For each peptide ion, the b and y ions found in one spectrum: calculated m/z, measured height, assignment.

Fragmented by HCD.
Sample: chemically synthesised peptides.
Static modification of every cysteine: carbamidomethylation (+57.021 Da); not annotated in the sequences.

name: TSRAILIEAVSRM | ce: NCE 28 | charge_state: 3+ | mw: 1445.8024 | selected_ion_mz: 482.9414
#mz	Height	Ion
150.058	757	y1
189.087	82	b2
246.634	551	y4^2
265.158	254	b5^2
282.152	380	y5^2
306.159	482	y2
321.700	1110	b6^2
345.188	110	b3
346.673	218	y6^2
378.242	549	b7^2
393.191	4548	y3
403.215	324	y7^2
416.225	200	b4
442.764	830	b8^2
478.282	228	b9^2
492.260	4297	y4
529.309	2161	b5
563.297	7300	y5
642.393	10000	b6
649.383	501	b12^2
673.385	238	y12^2
692.340	7417	y6
755.477	3650	b7
805.424	861	y7
884.520	1276	b8
955.557	688	b9

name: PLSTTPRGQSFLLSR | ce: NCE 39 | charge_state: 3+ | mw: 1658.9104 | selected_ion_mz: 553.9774
#mz	Height	Ion
175.119	1904	y1
211.144	1497	b2
262.151	620	y2
298.176	300	b3
375.235	484	y3
488.319	372	y4
532.304	66	y9^2
580.830	1538	y10^2
631.354	471	y11^2
635.388	325	y5
681.878	1289	y12^2
722.420	606	y6
725.394	10000	y13^2
781.936	5288	y14^2
850.478	245	y7
907.500	1503	y8
1160.653	367	y10
1172.606	58	b11

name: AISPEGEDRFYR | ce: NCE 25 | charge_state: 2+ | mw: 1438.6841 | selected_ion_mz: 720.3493
#mz	Height	Ion
175.119	4480	y1
185.128	1456	b2
272.160	2203	b3
471.725	9814	y7^2
584.773	9902	y9^2
628.289	8130	y10^2
641.352	10000	y4
684.320	1637	b7
799.347	3657	b8
1265.580	4675	b11

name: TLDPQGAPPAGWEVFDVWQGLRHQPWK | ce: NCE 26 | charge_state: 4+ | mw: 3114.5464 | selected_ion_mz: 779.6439
#mz	Height	Ion
147.113	159	y1
215.139	1245	b2
330.166	1660	b3
430.245	874	y3
511.288	233	y8^2
555.277	292	b5
558.303	175	y4
566.295	290	y13^3
575.317	191	y9^2
599.318	309	y14^3
612.299	905	b6
642.332	148	y15^3
668.357	824	y10^2
683.336	7461	b7
695.362	176	y5
704.359	673	y16^3
717.891	869	y11^2
723.366	401	y17^3
775.405	2742	y12^2
811.747	10000	y20^3
835.426	251	y21^3
848.939	6069	y13^2
854.433	176	y22^3
898.473	4810	y14^2
929.470	1591	y24^3
948.479	682	b10
962.995	3462	y15^2
967.812	345	y25^3
1005.500	1172	b11
1005.507	1172	y26^3
1056.034	695	y16^2
1084.545	1339	y17^2
1120.063	569	y18^2
1149.628	165	y9
1168.590	1216	y19^2
1191.579	323	b12
1217.116	1655	y20^2
1281.146	232	y22^2
1320.622	286	b13

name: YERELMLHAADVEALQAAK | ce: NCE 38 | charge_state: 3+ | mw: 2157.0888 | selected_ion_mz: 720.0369
#mz	Height	Ion
147.113	1758	y1
218.150	1544	y2
289.187	1735	y3
411.694	108	b6^2
417.246	1035	y4
449.214	428	b3
530.330	609	y5
536.766	3491	b8^2
572.284	2505	b9^2
578.257	497	b4
601.367	815	y6
607.803	1289	b10^2
612.323	345	y12^2
665.316	8467	b11^2
691.341	1420	b5
714.851	2212	b12^2
730.409	851	y7
779.372	4211	b13^2
814.891	3208	b14^2
822.381	5151	b6
829.478	619	y8
871.433	407	b15^2
935.462	10000	b16^2
935.466	10000	b7
944.505	738	y9
1015.542	975	y10
1072.524	891	b8
1086.579	812	y11
1329.626	203	b11

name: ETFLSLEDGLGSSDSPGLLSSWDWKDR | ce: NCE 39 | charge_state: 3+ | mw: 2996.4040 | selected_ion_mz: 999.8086
#mz	Height	Ion
175.119	5615	y1
231.098	2617	b2
290.146	1770	y2
378.166	2236	b3
418.241	1963	y3
453.217	205	y6^2
491.250	327	b4
496.733	171	y7^2
540.249	392	y8^2
578.282	133	b5
604.320	10000	y4
653.333	161	y10^2
719.347	1924	y5
730.370	771	y12^2
773.886	153	y13^2
905.426	1183	y6
992.457	2032	b9
992.458	2032	y7
1079.490	4077	y8
1192.575	2430	y9
1305.659	706	y10
1362.680	1136	y11
1459.733	3030	y12
1546.765	1231	y13
1892.877	289	y17

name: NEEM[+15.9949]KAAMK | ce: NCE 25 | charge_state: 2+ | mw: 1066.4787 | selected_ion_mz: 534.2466
#mz	Height	Ion
147.113	10000	y1
244.093	4924	b2
278.153	2267	y2
349.190	1984	y3
373.135	1559	b3
412.704	2135	y7^2
420.228	2817	y4
477.225	4048	y8^2
695.358	1901	y6
790.340	2234	b7
824.400	8643	y7
921.380	2480	b8

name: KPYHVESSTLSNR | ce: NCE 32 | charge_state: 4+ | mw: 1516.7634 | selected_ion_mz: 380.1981
#mz	Height	Ion
175.119	2151	y1
188.601	172	y3^2
226.155	226	b2
263.642	116	b4^2
289.162	1237	y2
313.176	284	b5^2
376.194	10000	y3
377.191	1511	y10^3
377.698	1081	b6^2
389.218	187	b3
421.214	820	b7^2
447.220	585	y8^2
464.730	234	b8^2
489.278	1353	y4
526.277	1223	b4
625.346	627	b5
754.388	471	b6
841.420	326	b7
928.452	394	b8

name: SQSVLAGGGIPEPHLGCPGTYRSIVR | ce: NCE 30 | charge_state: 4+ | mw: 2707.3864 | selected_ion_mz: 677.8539
#mz	Height	Ion
175.119	593	y1
216.098	3167	b2
303.130	1339	b3
402.198	405	b4
505.933	384	y13^3
515.282	324	b5
524.799	98	y9^2
538.284	2502	y14^3
586.320	205	b6
613.649	3872	y16^3
633.325	1281	y11^2
643.341	54	b7
651.344	355	y17^3
670.351	282	y18^3
689.358	268	y19^3
689.867	794	y12^2
708.365	1344	y20^3
732.044	887	y21^3
758.396	553	y13^2
769.739	462	y22^3
806.922	3862	y14^2
871.444	433	y15^2
919.970	10000	y16^2
976.512	180	y17^2
1005.023	226	y18^2
1033.534	474	y19^2
1062.044	1044	y20^2
1097.563	848	y21^2
1154.105	91	y22^2

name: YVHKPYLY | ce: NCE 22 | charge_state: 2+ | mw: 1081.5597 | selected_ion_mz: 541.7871
#mz	Height	Ion
182.081	2378	y1
263.139	1816	b2
295.165	677	y2
394.708	137	b6^2
400.198	1458	b3
410.721	10000	y6^2
451.250	8486	b7^2
460.255	1569	y7^2
528.293	693	b4
555.281	901	y4
683.376	1854	y5
788.409	858	b6
820.435	5171	y6
901.493	2273	b7
919.504	222	y7

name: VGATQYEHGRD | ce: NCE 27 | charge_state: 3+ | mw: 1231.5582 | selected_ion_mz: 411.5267
#mz	Height	Ion
134.045	397	y1
157.097	1204	b2
290.146	815	y2
347.167	1598	y3
388.670	506	y6^2
452.699	731	y7^2
484.226	2269	y4
503.223	3232	y8^2
538.741	1820	y9^2
567.252	10000	y10^2
613.269	1860	y5
776.332	3372	y6
904.391	961	y7
1005.438	353	y8